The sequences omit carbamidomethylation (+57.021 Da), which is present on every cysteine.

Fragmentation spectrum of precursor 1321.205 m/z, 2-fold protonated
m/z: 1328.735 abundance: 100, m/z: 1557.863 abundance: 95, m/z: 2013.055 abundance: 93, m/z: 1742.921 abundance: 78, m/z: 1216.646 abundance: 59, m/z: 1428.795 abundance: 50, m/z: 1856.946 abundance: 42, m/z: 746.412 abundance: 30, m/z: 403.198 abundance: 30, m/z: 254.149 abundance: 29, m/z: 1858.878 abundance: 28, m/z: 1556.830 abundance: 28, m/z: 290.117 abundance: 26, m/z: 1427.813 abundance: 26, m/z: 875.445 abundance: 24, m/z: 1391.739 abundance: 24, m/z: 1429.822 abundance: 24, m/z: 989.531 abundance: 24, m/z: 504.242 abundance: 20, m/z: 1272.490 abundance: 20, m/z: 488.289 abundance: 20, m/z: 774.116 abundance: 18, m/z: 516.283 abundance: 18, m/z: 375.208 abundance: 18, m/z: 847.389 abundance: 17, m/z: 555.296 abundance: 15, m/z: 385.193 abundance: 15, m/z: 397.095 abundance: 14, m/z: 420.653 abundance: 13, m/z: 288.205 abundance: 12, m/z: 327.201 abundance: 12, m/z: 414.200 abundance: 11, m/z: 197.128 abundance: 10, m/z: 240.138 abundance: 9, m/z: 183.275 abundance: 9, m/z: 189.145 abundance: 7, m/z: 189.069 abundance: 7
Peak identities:
* 288.205 = y2
* 746.412 = y6
* 875.445 = y7
* 1328.735 = y11
* 1427.813 = y12
* 1556.830 = y13
* 1856.946 = y16
* 2013.055 = y18
* 403.198 = b4
* 516.283 = b5
* 197.128 = b2-18
* 254.149 = b3-18
* 385.193 = b4-18
* 375.208 = a4
* 488.289 = a5
* 189.069 = internal GM
* 290.117 = internal TGM
* 327.201 = internal VIN
Peptide call: LTGMLLGVDNAEVINLLESEELLR 90%
Elemental formula: C115H197N29O39S
Explained intensity: 50%
Backbone bonds with an ion: 10 of 23
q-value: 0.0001
Source protein: Polyadenylate-binding protein (G4VQ61)
Residues the ladder does not order: L1-M4, G7-V8, D9-A11, I14-L17, S19-L22, L23-R24

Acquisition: Sampled organism(s): Schistosoma mansoni. Cleaved with trypsin.